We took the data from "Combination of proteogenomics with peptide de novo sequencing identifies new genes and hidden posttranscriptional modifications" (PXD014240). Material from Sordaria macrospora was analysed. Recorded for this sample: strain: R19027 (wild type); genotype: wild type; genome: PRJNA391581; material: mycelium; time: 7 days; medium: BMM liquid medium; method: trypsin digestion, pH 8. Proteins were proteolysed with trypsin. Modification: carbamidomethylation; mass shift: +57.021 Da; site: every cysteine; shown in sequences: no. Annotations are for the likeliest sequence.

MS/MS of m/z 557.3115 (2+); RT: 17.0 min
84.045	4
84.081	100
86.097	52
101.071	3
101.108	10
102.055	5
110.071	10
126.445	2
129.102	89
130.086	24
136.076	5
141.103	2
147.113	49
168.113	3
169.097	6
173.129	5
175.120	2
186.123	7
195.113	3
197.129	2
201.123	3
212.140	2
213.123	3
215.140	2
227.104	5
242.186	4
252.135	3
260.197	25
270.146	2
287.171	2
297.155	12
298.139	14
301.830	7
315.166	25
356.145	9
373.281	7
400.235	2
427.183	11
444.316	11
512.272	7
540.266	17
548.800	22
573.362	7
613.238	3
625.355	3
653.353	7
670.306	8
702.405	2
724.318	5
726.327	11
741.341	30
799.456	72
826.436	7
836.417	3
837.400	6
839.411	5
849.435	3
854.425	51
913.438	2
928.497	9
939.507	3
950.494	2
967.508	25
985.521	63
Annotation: y1+ = 147.113, y2+ = 260.197, y3+ = 373.281, y4+ = 444.316, y5+ = 573.362, y6+ = 702.405, y7+ = 799.456, y7++ = 400.235, y8+ = 928.497, y9+ = 985.521, b2+ = 186.123, b3+ = 315.166, b6+ = 670.306, b7+ = 741.341, b8+ = 854.425, b9+ = 967.508, y1-H2O+ = 129.102, y1-NH3+ = 130.086, y2-H2O+ = 242.186, b2-H2O+ = 168.113, b2-NH3+ = 169.097, b3-H2O+ = 297.155, b3-NH3+ = 298.139, b7-NH3+ = 724.318, b8-H2O+ = 836.417, b8-NH3+ = 837.400, b9-NH3+ = 950.494, a1+ = 101.108, a3+ = 287.171, a8+ = 826.436, prec-NH3++ = 548.800, internal-EP = 227.104, internal-EPE = 356.145, internal-PEEA = 427.183, internal-PEEAL = 540.266, internal-PEEALL = 653.353, imm E-H2O = 84.045, imm K-NH3 = 84.081, imm L/I = 86.097, imm E = 102.055
Best match: KGEPEEALLK
Confidence: very high, 99%
PTMs: none
Chemical formula: C49H84N12O17
Calculated mass: 1112.6077 Da
Mass error: +0.6 ppm
Matched intensity: 90%
Source protein: Uncharacterized protein (SMACR_00399, A0A8S8ZPE5)
Protein positions: 187-196
Order not shown by the fragments: none